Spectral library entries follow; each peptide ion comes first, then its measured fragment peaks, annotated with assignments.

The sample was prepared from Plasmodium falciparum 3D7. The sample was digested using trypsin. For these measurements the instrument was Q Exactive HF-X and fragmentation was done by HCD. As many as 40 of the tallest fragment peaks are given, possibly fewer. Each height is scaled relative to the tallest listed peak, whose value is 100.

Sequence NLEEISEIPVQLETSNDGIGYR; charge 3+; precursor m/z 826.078
175.120[16] y1
183.114[12]
197.129[38] int PV
200.140[66] a2
214.155[16]
217.083[15] int SE
228.135[59] b2
243.135[15] int LE
259.093[18] int EE
312.157[11] int EIS-H2O
325.188[82] int PVQ
330.165[14] int EIS
357.178[33] b3
372.177[17] int LEE
395.206[48] y3
438.272[19] int IPVQ
441.201[13]
459.209[12] int EEIS
486.221[54] b4
565.312[68] y5
567.317[21] int PVQLE
599.305[28] b5
668.332[20] b6-H2O
680.331[15]
684.284[14]
774.890[15] y14++
794.380[30] y7
797.369[26] b7-H2O
815.385[26] b7
881.414[60] y8
911.440[11] b8-NH3
928.466[37] b8
982.463[100] y9
1093.490[15] y10-H2O
1111.505[79] y10
1224.591[57] y11
1335.633[21] y12-NH3
1336.616[11]
1352.648[25] y12
1548.772[40] y14
Posterior probability: 0.99

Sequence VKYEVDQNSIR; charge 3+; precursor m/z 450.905
129.103[79]
130.087[12]
136.076[33] Imm-Y
158.082[100]
175.119[33] y1
183.113[18]
201.124[24]
215.806[21]
228.135[8]
228.173[7] b2
288.203[9] y2
293.114[14]
362.029[10]
363.026[12]
364.026[12]
375.238[23] y3
432.087[8]
489.281[24] y4
506.330[8]
506.828[8]
520.282[7] b4
548.280[6]
564.828[4]
583.289[7]
600.310[13] y5-NH3
601.323[4]
617.339[10] y5
680.312[4]
689.357[9]
728.922[4]
732.366[6] y6
787.410[5]
916.524[5]
931.877[4]
Posterior probability: 0.99